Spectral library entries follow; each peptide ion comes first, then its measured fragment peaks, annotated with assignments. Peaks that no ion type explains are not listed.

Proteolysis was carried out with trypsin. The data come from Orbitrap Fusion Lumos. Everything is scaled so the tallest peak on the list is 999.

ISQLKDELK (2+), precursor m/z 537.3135
101.071|90 immonium Q
129.102|126 y1-H2O
130.086|86 y1-NH3
147.113|176 y1
173.128|94 a2
183.113|14 b2-H2O
201.123|66 b2
216.098|92 internal-SQ
242.186|42 y2-H2O
245.077|10 internal-DE
260.196|190 y2
311.171|83 b3-H2O
329.181|85 b3
358.161|17 internal-DEL
371.228|55 y3-H2O
373.172|18 internal-KDE
389.238|52 y3
428.250|105 y7-H2O(2+)
442.265|23 b4
486.254|68 y4-H2O
504.265|113 y4
632.361|196 y5
685.394|45 b6
745.444|295 y6
786.435|30 a7
796.419|17 b7-H2O
797.406|13 b7-NH3
814.430|166 b7
855.492|27 y7-H2O
856.479|259 y7-NH3
873.502|182 y7
899.516|17 a8
927.517|37 b8
942.522|68 y8-H2O
960.535|999 y8
1073.619|535 p
Chance of being right: 99%

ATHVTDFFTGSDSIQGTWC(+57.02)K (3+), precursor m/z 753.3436
101.070|71 immonium Q
110.071|169 immonium H
120.081|919 immonium F
129.102|72 y1-H2O
130.086|83 y1-NH3
147.113|166 y1
159.076|118 internal-TG
159.091|312 immonium W
203.066|86 internal-SD
237.135|83 internal-HV
289.134|79 y2-H2O
307.143|644 y2
310.150|462 b3
347.118|151 internal-WC(+57.02)
361.137|87 internal-TGSD
409.219|299 b4
453.209|75 internal-HVTD
493.221|407 y3
510.263|143 b5
594.270|206 y4
607.281|119 b6-H2O
625.294|463 b6
633.276|124 y5-H2O
640.283|84 b12(2+)
651.291|999 y5
744.367|279 a7
761.339|229 y6-H2O
762.323|720 y6-NH3
772.361|870 b7
779.346|590 y6
874.414|76 y7-H2O
892.436|286 y7
901.422|81 b8-H2O
919.429|574 b8
979.464|343 y8
1002.469|133 b9-H2O
1020.477|146 b9
1077.489|103 b10
1094.481|135 y9
1181.529|119 y10
1220.541|132 y11-H2O
1238.540|252 y11
1261.545|86 b12-H2O
1339.606|87 y12
1348.583|152 b13-H2O
1366.597|112 b13
Chance of being right: 99%

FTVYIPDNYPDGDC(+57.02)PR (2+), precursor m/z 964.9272
120.080|40 immonium F
136.075|67 immonium Y
175.119|26 y1
201.123|31 internal-TV
213.087|24 internal-PD
221.128|42 a2
231.112|201 b2-H2O
235.144|57 internal-VY-CO
249.123|82 b2
249.159|66 internal-YI-CO
255.145|20 y2-NH3
263.138|61 internal-VY
272.171|54 y2
277.154|37 internal-YI
327.129|61 internal-PDN
330.180|440 b3-H2O
346.177|22 internal-TVY-H2O
348.191|88 b3
364.185|72 internal-TVY
415.174|16 y3-NH3
432.200|241 y3
477.272|15 internal-TVYI
483.259|113 a4
490.191|37 internal-PDNY
493.245|24 b4-H2O
511.255|61 b4
545.169|17 internal-PDGDC(+57.02)
604.249|400 y5
719.278|12 y6
799.303|43 y7-NH3
816.328|213 y7
979.392|54 y8
1076.413|31 y9-NH3
1093.433|246 y9
1208.454|30 y10
1305.512|999 y11
1418.599|70 y12
Chance of being right: 99%